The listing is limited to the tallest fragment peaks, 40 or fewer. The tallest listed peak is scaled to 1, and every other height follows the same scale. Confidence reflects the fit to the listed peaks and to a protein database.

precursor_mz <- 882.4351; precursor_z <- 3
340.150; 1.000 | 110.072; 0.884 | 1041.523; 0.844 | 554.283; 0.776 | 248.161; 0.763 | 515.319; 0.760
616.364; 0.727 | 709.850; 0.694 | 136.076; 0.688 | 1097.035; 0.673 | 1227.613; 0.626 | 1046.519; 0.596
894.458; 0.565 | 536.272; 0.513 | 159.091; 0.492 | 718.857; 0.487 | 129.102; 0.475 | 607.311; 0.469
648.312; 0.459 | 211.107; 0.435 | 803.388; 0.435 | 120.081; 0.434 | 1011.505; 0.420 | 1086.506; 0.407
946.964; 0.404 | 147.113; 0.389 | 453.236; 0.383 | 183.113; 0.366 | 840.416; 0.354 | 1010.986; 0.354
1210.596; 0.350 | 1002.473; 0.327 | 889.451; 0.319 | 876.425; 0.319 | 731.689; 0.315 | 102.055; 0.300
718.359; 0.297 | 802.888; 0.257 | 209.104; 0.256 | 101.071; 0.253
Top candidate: (-17.03)-QVELTAQDVKDAHWFYDTPGITK
P(correct): 99%
Modifications: cyclisation to pyroglutamate on the N-terminus
Chemical formula: C121H177N29O38
From protein: Nitric oxide-associated protein 1 (NOA1, Q8NC60)
Protein's organism: Homo sapiens
Precursor neutral mass: 2644.283 Da
Order not shown by the fragments: Q1-V2, V9-D11, A12-H13, Y16-D17, P19-I21
Assigned peaks: [(340.150, "b3"), (110.072, "imm(H)"), (1041.523, "y9"), (554.283, "b5"), (248.161, "y2"), (515.319, "y5"), (616.364, "y6"), (709.850, "b13 2+"), (136.076, "imm(Y)"), (1097.035, "y19 2+"), (1227.613, "y10"), (1046.519, "y18 2+"), (894.458, "y8"), (536.272, "b5-H2O"), (159.091, "imm(W)"), (718.857, "y12 2+ 13C"), (129.102, "y1-H2O"), (607.311, "b6-H2O"), (211.107, "b2"), (803.388, "b14 2+ 13C"), (120.081, "imm(F)"), (946.964, "y16 2+"), (147.113, "y1"), (453.236, "b4"), (183.113, "a2"), (1010.986, "y17 2+"), (1210.596, "b11"), (1002.473, "y17-NH3 2+"), (889.451, "y15 2+"), (876.425, "b15 2+"), (102.055, "imm(E)"), (718.359, "y12 2+"), (802.888, "b14 2+"), (209.104, "internal AH"), (101.071, "imm(Q)")]

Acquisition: Organism of origin: Homo sapiens. Sample conditions: strain: HEK293T; medium: DMEM with 10% fetal calf serum and 2 mM glutamine; method: Q Exactive, HCD, label-free. For digestion, trypsin was used. Fragment ions were generated by HCD.